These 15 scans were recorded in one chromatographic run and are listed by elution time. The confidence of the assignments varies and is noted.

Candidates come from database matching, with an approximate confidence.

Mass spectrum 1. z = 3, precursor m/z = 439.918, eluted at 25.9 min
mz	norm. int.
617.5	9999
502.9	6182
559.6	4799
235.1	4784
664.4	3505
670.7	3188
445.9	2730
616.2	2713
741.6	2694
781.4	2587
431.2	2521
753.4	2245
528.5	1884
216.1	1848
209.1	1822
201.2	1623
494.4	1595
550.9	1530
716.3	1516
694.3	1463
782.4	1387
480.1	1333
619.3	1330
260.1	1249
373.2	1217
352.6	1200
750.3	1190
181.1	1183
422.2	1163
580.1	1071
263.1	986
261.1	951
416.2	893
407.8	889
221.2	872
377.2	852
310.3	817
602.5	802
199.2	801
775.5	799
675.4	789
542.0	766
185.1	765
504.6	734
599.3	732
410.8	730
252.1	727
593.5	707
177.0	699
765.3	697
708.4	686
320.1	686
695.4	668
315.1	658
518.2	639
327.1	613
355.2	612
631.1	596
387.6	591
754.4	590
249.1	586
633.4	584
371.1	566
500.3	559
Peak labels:
y4 416.2
y6 +LS 616.2
y7 +H 753.4
y7(2+) 377.2
y8(2+) +H 445.9
y9(2+) +N 502.9
y10(2+) +I 559.6
b2 +SL 201.2
b6(3+) 235.1
y7 13C 754.4
Sequence: SLINHHLSGLAR
Posterior probability: 99%
Elemental formula: C57H96N20O16 | Monoisotopic mass: 1316.7313 Da | Bonds covered: 6 of 11 | Residues whose order the peaks leave open: S1-L2, L7-S8, G9-R12

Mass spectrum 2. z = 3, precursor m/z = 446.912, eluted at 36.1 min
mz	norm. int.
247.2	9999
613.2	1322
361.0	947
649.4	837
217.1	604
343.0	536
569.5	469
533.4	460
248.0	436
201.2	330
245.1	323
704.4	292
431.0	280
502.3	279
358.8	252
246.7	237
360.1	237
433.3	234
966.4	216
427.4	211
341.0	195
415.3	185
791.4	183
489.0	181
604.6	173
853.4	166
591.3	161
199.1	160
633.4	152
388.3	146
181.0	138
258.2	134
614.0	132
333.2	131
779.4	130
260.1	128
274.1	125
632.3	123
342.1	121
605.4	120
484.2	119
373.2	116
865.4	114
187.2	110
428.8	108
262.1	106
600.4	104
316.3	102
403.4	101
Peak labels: none
Sequence: unassigned

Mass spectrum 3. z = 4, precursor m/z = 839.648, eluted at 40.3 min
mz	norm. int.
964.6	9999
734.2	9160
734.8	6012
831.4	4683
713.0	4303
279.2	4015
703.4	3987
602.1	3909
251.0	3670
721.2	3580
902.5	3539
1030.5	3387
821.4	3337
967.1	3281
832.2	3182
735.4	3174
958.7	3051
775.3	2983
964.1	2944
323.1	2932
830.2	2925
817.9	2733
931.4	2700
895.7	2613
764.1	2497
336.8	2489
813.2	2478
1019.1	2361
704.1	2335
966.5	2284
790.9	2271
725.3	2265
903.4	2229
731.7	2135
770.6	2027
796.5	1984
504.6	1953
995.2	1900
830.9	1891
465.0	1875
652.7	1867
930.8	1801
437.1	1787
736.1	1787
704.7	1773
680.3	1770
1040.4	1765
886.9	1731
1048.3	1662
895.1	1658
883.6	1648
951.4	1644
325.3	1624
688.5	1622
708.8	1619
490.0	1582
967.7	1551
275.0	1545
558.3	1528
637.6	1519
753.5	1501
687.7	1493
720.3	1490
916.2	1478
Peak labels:
y2 +QK 275.0
y5 +AQQ 602.1
y6 +T 703.4
y7 +Q 831.4
y9 +QA 1030.5
y18(2+) 967.1
b2 +DY 279.2
b4 +GE 465.0
b20(2+) 966.5
a2 251.0
y8 or b19(2+) 902.5
y7 13C 832.2
Sequence: DYGEPGPSSGAGSPYGRPAQPPQAQAQTAQQQK selected as M+1
Posterior probability: 90%
Elemental formula: C142H216N44O51 | Monoisotopic mass: 3353.5661 Da | Bonds covered: 9 of 32 | Residues whose order the peaks leave open: D1-Y2, G3-E4, P5-Y15, G16-Q20, P21-A24, Q25-A26, A29-Q31, Q32-K33

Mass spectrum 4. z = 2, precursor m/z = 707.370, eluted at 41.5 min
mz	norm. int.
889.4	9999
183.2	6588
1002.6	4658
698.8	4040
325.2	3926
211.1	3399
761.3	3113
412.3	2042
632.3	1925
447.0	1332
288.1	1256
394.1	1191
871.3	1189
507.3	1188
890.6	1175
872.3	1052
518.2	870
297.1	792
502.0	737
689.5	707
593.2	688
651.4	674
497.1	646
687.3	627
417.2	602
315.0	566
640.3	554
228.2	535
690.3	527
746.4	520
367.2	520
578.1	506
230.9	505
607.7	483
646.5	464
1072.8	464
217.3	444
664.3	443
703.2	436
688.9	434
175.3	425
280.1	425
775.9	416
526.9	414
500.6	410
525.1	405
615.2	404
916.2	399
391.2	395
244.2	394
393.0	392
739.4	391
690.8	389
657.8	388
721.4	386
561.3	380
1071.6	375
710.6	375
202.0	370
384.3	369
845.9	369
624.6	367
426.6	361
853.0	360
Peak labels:
y2 +LR 288.1
y3 +E 417.2
y4 +T 518.2
y5 +N 632.3
y6 +E 761.3
y7 +Q 889.4
y8 +I 1002.6
b2 +PL 211.1
b3 +N 325.2
b4 +S 412.3
y5-NH3 615.2
y7-H2O 871.3
b4-H2O 394.1
b5-H2O 507.3
a2 183.2
a3 297.1
parent-H2O(2+) 698.8
y7 13C 890.6
Sequence: PLNSIQENTELR
Posterior probability: 99%
Elemental formula: C59H100N18O22 | Monoisotopic mass: 1412.7260 Da | Bonds covered: 9 of 11 | Residues whose order the peaks leave open: P1-L2, L11-R12

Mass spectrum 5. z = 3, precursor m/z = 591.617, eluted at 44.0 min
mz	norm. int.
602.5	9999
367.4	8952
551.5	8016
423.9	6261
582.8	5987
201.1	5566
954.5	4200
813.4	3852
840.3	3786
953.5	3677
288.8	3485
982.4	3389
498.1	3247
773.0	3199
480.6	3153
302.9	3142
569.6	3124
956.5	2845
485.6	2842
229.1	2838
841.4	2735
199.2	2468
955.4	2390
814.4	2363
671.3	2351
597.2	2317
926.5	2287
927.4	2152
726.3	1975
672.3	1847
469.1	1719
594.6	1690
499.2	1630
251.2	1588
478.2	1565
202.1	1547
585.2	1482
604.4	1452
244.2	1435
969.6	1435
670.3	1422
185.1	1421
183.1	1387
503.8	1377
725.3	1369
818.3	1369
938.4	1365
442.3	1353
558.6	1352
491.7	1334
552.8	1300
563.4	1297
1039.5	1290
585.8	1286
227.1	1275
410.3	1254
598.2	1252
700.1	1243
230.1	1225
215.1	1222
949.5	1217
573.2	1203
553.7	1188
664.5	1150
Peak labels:
y4 585.2
y5 +D 700.1
y6 +L 813.4
y7 +L 926.5
y8 +L 1039.5
y13(2+) 818.3
b2 +HL 251.2
b5 +ESH 604.4
b5(2+) 302.9
b6(2+) +E 367.4
b7(2+) +L 423.9
b8(2+) +L 480.6
b10(2+) +LD 594.6
y2-H2O 244.2
y6 13C 814.4
Sequence: HLESHELLLDC[Carbamidomethyl]YDK selected as M+1
Posterior probability: 99%
Elemental formula: C77H118N20O26S | Monoisotopic mass: 1770.8247 Da | Bonds covered: 8 of 13 | Residues whose order the peaks leave open: E3-H5, C11-K14

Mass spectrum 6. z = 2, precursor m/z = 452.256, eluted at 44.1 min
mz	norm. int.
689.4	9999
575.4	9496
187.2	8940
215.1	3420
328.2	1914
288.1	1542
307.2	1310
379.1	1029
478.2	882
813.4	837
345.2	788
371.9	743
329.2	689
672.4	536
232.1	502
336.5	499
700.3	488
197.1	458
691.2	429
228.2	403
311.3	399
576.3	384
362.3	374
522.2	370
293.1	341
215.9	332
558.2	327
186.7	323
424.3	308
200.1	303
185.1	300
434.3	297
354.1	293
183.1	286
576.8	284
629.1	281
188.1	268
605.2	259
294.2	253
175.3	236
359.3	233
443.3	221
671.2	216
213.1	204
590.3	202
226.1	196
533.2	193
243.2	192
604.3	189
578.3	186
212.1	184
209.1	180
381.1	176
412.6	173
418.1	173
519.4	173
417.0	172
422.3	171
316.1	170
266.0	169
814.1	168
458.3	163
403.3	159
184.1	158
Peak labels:
y2 +GR 232.1
y3 +F 379.1
y4 +V 478.2
y5 +P 575.4
y5(2+) 288.1
y6 +N 689.4
y6(2+) 345.2
b2 +TL 215.1
b3 +N 329.2
y3-NH3 362.3
y5-NH3 558.2
b2-H2O 197.1
b3-H2O 311.3
a2 187.2
y5 13C 576.3
Sequence: TLNPVFGR
Posterior probability: 99%
Elemental formula: C41H66N12O11 | Monoisotopic mass: 902.4974 Da | Bonds covered: 5 of 7 | Residues whose order the peaks leave open: T1-L2, G7-R8

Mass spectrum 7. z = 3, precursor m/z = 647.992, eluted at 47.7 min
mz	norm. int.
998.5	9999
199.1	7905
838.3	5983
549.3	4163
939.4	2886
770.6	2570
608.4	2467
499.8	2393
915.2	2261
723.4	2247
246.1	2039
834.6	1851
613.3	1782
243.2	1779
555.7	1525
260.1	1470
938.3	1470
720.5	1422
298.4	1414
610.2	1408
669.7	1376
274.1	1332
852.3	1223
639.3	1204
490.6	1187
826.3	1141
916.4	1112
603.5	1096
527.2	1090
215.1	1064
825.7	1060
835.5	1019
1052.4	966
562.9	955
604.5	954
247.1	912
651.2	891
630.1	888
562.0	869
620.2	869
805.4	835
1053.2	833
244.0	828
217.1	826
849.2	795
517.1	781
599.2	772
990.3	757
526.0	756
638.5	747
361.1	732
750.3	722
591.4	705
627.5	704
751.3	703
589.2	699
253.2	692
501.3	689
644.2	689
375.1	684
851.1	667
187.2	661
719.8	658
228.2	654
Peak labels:
y2 +VK 246.1
y3 +D 361.1
y5 +VM 591.4
y9 1052.4
y9(2+) 527.2
y10(2+) +G 555.7
y11(2+) +D 613.3
y12(2+) +I 669.7
y13(2+) +T 719.8
y14(2+) +T 770.6
y15(2+) +Q 834.6
y16(3+) +C[Carbamidomethyl] 610.2
b2 +LC[Carbamidomethyl] 274.1
y2-H2O 228.2
Sequence: LC[Carbamidomethyl]QTTIDGHPQVVMDVK selected as M+1
Posterior probability: 95%
Elemental formula: C82H137N23O27S2 | Monoisotopic mass: 1939.9496 Da | Bonds covered: 11 of 16 | Residues whose order the peaks leave open: H9-V12, V13-M14, V16-K17

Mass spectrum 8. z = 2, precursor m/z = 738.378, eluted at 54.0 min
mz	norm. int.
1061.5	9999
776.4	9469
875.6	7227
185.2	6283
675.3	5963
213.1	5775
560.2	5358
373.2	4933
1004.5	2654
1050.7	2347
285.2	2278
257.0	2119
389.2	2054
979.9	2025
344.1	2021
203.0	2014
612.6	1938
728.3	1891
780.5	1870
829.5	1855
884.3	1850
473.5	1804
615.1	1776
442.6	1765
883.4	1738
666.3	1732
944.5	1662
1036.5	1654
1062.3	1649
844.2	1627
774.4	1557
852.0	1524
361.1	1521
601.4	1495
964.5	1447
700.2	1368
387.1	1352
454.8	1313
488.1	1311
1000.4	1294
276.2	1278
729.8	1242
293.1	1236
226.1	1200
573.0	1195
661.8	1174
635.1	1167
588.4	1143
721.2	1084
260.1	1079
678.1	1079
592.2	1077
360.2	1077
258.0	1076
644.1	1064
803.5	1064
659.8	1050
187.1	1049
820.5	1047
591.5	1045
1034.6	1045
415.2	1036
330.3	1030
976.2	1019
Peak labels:
y3 +GQR 360.2
y5 +SL 560.2
y6 +N[Deamidated] 675.3
y7 +T 776.4
y8 +V 875.6
y9 +E 1004.5
y10 +G 1061.5
b2 +LV 213.1
b3 +M 344.1
b4 +A 415.2
b6 +GE 601.4
y2-H2O 285.2
a2 185.2
Sequence: LVMAGEVTN[Deamidated]SLGQR
Posterior probability: 99%
Elemental formula: C61H106N18O22S | Monoisotopic mass: 1474.7450 Da | Bonds covered: 9 of 13 | Residues whose order the peaks leave open: L1-V2, S10-L11, G12-R14

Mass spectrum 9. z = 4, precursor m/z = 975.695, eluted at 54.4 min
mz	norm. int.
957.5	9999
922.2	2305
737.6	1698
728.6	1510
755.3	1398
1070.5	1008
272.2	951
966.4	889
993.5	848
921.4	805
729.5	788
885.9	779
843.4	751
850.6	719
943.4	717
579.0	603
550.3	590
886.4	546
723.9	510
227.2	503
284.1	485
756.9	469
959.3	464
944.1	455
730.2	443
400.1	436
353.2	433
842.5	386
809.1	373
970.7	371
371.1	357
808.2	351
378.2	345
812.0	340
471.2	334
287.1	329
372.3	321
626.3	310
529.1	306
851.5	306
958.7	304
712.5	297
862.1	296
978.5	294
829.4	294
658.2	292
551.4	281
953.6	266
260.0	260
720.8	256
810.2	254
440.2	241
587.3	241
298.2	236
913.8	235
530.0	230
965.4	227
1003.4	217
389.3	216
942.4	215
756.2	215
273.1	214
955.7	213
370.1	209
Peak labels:
y2 +PR 272.2
y3 +Q 400.1
y5 +EE 658.2
y6 +P 755.3
y7 +S 842.5
y18(2+) 993.5
b6 626.3
b14(2+) 737.6
b18(2+) 921.4
b21(2+) +APE 1070.5
b29(3+) 966.4
y13(2+) or b14-H2O(2+) 728.6
y6 13C 756.2
Sequence: GRAELVC[Carbamidomethyl]LSGPHPVPEAAAPEGSC[Carbamidomethyl]PDSGPC[Carbamidomethyl]SPEEQPR selected as M+2
Posterior probability: 99%
Elemental formula: C161H253N49O58S3 | Monoisotopic mass: 3896.7516 Da | Bonds covered: 11 of 36 | Residues whose order the peaks leave open: G1-V6, C7-V14, P15-A18, P20-E21, G22-P29, P36-R37

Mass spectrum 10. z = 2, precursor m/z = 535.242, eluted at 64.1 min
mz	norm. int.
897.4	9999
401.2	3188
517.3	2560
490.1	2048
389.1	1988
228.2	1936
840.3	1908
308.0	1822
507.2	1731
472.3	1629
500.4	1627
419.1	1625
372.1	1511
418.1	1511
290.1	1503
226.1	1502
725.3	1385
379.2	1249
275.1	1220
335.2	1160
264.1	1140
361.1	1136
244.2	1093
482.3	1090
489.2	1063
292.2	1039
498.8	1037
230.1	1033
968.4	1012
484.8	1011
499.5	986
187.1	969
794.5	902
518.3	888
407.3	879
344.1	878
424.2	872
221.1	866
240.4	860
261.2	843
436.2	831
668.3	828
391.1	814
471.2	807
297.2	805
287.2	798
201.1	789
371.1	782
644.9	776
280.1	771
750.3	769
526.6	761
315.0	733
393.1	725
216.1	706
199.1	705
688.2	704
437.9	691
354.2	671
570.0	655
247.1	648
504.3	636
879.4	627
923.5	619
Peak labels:
y3 +GMK 335.2
y4 +F 482.3
y5 +W 668.3
y6 +G 725.3
y7 +N[Deamidated] 840.3
y8 +G 897.4
y9 +A 968.4
y9(2+) 484.8
b3 +TAG 230.1
b9 923.5
y2-NH3 261.2
y8-H2O 879.4
Sequence: TAGN[Deamidated]GWFGMK
Posterior probability: 99%
Elemental formula: C48H68N12O14S | Monoisotopic mass: 1068.4699 Da | Bonds covered: 8 of 9 | Residues whose order the peaks leave open: G8-M9

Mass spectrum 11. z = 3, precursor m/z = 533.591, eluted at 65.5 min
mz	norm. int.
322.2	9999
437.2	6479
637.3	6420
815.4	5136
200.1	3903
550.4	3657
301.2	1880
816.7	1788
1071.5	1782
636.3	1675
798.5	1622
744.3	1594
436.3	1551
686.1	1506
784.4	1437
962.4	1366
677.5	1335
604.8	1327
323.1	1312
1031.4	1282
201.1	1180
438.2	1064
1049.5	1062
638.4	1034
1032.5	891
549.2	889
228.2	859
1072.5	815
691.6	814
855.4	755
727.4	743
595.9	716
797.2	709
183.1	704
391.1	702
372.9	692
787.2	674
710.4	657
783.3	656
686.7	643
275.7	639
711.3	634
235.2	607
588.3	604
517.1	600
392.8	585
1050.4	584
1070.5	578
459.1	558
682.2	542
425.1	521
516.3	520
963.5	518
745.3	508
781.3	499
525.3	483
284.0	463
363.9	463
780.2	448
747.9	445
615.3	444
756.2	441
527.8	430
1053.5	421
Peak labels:
y2 +FR 322.2
y3 +N[Deamidated] 437.2
y4 +I 550.4
y4(2+) 275.7
y5 +S 637.3
y6 +F 784.4
y6(2+) 392.8
y7 +A 855.4
y9 +SE 1071.5
y10(2+) +H 604.8
y11(2+) +Y 686.1
b2 +NL 228.2
b3 +Y 391.1
b5 +HS 615.3
b6 +E 744.3
b6(2+) 372.9
b7 +A 815.4
b8 +F 962.4
b9 +S 1049.5
b9(2+) 525.3
y9-H2O 1053.5
y11-H2O(2+) 677.5
a2 200.1
y3 13C 438.2
y5 13C 638.4
b6 13C 745.3
b8 13C 963.5
b9 13C 1050.4
y9 13C 1072.5
Sequence: NLYHSEAFSIN[Deamidated]FR
Posterior probability: 90%
Elemental formula: C73H103N19O22 | Monoisotopic mass: 1597.7525 Da | Bonds covered: 10 of 12 | Residues whose order the peaks leave open: N1-L2, F12-R13

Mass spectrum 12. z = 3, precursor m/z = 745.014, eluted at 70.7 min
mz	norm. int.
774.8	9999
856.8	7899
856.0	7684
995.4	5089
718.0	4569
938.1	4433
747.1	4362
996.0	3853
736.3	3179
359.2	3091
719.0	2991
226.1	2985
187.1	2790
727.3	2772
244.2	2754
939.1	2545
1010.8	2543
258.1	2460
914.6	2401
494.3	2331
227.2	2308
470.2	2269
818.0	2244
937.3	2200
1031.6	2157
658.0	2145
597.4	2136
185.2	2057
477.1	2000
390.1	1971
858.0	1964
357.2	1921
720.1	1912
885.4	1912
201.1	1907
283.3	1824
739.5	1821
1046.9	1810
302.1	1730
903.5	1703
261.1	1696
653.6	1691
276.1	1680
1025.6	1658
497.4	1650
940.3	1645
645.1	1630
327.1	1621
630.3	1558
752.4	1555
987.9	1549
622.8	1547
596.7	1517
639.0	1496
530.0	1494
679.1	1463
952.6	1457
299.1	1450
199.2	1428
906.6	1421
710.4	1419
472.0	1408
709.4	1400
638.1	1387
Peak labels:
y2 +EK 276.1
y6 747.1
y7 +R 903.5
y9(2+) +C[Carbamidomethyl]E 596.7
y10(2+) +L 653.6
y11(2+) +E 718.0
y12(2+) +L 774.8
y13(2+) +Y 856.0
y15(2+) +DY 995.4
b3 +GGE 244.2
b4 +D 359.2
b3-H2O 226.1
Sequence: GGEDYYLELC[Carbamidomethyl]ERPVQFEK selected as M+1
Posterior probability: 99%
Elemental formula: C99H146N24O33S | Monoisotopic mass: 2231.0205 Da | Bonds covered: 10 of 17 | Residues whose order the peaks leave open: G1-E3, C10-E11, P13-F16, E17-K18

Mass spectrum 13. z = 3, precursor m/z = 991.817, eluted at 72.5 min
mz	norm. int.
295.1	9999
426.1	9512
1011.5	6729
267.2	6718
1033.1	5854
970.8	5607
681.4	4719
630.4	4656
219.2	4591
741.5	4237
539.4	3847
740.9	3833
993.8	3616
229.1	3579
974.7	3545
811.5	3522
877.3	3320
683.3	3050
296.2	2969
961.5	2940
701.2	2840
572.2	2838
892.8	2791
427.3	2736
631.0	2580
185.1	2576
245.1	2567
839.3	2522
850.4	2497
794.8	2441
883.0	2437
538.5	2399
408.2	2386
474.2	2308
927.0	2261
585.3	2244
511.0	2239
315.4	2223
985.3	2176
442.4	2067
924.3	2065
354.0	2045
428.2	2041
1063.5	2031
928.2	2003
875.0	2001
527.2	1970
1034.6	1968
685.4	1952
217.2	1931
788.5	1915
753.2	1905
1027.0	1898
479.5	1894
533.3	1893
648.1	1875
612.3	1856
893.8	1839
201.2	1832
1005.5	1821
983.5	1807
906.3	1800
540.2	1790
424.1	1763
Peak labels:
y5 630.4
y8 +PYD 1005.5
y16(2+) 883.0
y19(2+) +ISS 1027.0
y21(3+) +PA 740.9
b2 +YM 295.1
b3 +M 426.1
b4 +I 539.4
b7 +VDP 850.4
b9 +AI 1034.6
b20(2+) 1033.1
b3-H2O 408.2
a2 267.2
b6 or b15(2+) 753.2
b3 13C 427.3
b4 13C 540.2
Sequence: YMMIVDPAISSAGPAGSYRPYDEGLRR selected as M+1
Posterior probability: 35%

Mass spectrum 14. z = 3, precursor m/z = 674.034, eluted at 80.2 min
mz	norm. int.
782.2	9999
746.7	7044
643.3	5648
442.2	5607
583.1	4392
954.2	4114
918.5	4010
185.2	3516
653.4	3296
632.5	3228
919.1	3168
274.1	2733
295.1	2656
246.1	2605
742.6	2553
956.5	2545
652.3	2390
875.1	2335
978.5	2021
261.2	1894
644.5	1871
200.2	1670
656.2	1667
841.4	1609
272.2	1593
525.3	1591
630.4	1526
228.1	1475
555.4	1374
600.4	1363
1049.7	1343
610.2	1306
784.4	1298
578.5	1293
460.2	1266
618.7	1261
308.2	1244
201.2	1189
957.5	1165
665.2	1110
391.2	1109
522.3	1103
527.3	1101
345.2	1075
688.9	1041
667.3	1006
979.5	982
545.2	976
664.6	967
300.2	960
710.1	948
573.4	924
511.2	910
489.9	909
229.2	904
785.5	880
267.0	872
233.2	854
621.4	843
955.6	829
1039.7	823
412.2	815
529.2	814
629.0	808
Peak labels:
y2 +VK 246.1
y3 +V 345.2
y7 643.3
y8 +V 742.6
y9 +V 841.4
y10 +H 978.5
y10(2+) 489.9
y11 +A 1049.7
y11(2+) 525.3
y12(2+) +N[Deamidated] 583.1
y13(2+) +V 632.5
y14(2+) +I 688.9
y15(2+) +D 746.7
y16(2+) +A 782.2
y17(2+) +W 875.1
y18(2+) +S 918.5
y19(2+) +A 954.2
b2 +IA 185.2
b3 +S 272.2
b5 +WA 529.2
y2-H2O 228.1
b5-H2O 511.2
y7 13C 644.5
y10 13C 979.5
Sequence: IASWADIVN[Deamidated]AHVVPGSGVVK
Posterior probability: 98%
Elemental formula: C92H146N24O27 | Monoisotopic mass: 2019.0789 Da | Bonds covered: 15 of 19 | Residues whose order the peaks leave open: P14-G17, V19-K20

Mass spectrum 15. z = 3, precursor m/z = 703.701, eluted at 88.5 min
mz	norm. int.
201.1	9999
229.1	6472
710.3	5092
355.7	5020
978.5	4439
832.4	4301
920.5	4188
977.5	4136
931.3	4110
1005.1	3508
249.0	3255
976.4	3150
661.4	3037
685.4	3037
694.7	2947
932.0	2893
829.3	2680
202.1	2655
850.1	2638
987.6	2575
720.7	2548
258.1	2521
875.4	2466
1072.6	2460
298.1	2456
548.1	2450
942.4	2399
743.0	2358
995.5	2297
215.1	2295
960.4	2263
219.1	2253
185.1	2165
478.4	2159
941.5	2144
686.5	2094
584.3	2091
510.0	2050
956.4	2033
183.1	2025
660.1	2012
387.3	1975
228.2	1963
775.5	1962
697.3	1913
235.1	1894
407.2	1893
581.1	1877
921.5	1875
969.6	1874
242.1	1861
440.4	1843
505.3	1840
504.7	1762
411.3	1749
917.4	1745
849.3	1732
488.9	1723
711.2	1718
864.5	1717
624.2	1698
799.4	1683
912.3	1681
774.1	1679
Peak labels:
y5 661.4
y8(2+) +DSL 488.9
y15(2+) 912.3
b3 +RET 387.3
b5 +YC[Carbamidomethyl] 710.3
b5(2+) 355.7
b7 +PL 920.5
b10(2+) +IVD 624.2
a2 258.1
y16(2+) or y8 976.4
b5 13C 711.2
b7 13C 921.5
Sequence: RETYC[Carbamidomethyl]PLIVDSLIQLC[Carbamidomethyl]K selected as M+1
Posterior probability: 98%
Elemental formula: C92H154N24O28S2 | Monoisotopic mass: 2107.0806 Da | Bonds covered: 7 of 16 | Residues whose order the peaks leave open: R1-E2, Y4-C5, P6-L7, I8-V9, S11-L12, I13-K17

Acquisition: In terms of species, the sample is from Mus musculus. Sample conditions: material: oncogene-expressing (E1A, HRas G12V) mouse embryonic fibroblasts; genotype: Rnf144b knockdown (shRNA); medium: DMEM with 10% FBS. The peptides come from proteins digested with trypsin. Spectra were acquired by HCD fragmentation; the instrument was Orbitrap Eclipse. The fragment scans are low resolution (about ±0.5 m/z).